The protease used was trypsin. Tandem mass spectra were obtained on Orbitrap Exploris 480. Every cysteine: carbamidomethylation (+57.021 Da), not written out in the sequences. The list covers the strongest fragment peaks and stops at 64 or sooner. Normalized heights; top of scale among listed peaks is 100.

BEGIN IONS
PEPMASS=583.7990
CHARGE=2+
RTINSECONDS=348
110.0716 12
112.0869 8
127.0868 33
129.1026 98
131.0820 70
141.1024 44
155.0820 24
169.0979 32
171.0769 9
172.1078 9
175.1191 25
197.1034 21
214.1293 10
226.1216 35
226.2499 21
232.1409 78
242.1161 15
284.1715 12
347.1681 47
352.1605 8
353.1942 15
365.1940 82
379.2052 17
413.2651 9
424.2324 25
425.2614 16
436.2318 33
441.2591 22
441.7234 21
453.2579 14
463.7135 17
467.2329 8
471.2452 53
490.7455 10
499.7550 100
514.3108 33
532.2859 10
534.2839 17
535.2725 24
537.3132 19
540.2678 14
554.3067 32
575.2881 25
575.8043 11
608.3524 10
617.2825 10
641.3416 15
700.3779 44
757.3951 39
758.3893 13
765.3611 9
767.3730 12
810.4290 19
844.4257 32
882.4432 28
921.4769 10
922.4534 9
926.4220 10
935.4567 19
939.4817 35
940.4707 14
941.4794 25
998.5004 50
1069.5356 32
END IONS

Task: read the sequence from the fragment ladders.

Taking the precursor at m/z 583.7990 with its charge of 2+, we get a neutral mass of 1165.583 Da.

The y ladder begins at 19.018 (water plus a proton) and is read from the C-terminus:
y1 175.1191: +156.1013 = R
y2 232.1409: +57.0218 = G
y3 347.1681: +115.0272 = D
y5 532.2859: +185.1178 = maybe G + K; order not shown
y7 700.3779: +168.0920 = maybe A + P; order not shown
y8 757.3951: +57.0172 = G
y9 844.4257: +87.0306 = S
y10 941.4794: +97.0537 = P
y11 998.5004: +57.0210 = G
y12 1069.5356: +71.0352 = A
Spacing between the final y ion and MH+: 97.06 = P

Take a proton (1.007) as the start and read the b series from the N-terminus:
b2 169.0979: +168.0906 = maybe A + P; order not shown
b3 226.1216: +57.0237 = G
b? 467.2329: +241.1113 = an unresolved gap
b? 935.4567: +468.2238 = an unresolved gap
End of the b ladder to MH+ - H2O: 213.12 = maybe G + R, or N + V; order not shown

These steps get as far as PAGPSG(168.0920 Da)(185.1178 Da)DGR, leaving the gaps open.

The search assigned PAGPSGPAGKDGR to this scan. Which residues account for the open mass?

168.0920: PA, 168.090 by calculation
185.1178: GK, 185.116 by calculation
The peptide's calculated mass is 1165.584 Da.

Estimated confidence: almost certain
Fragment ions: 175.1191 y1, 232.1409 y2, 347.1681 y3, 532.2859 y5, 700.3779 y7, 757.3951 y8, 379.2052 y8(2+), 844.4257 y9, 941.4794 y10, 471.2452 y10(2+), 998.5004 y11, 499.7550 y11(2+), 1069.5356 y12, 535.2725 y12(2+), 169.0979 b2, 226.1216 b3, 467.2329 b6, 935.4567 b11, 214.1293 y2-H2O, 490.7455 y11-H2O(2+), 141.1024 a2, 575.2881 precursor-NH3(2+), 127.0868 internal-GP-CO, 155.0820 internal-GP, 242.1161 internal-GPS, 112.0869 imm R-NH3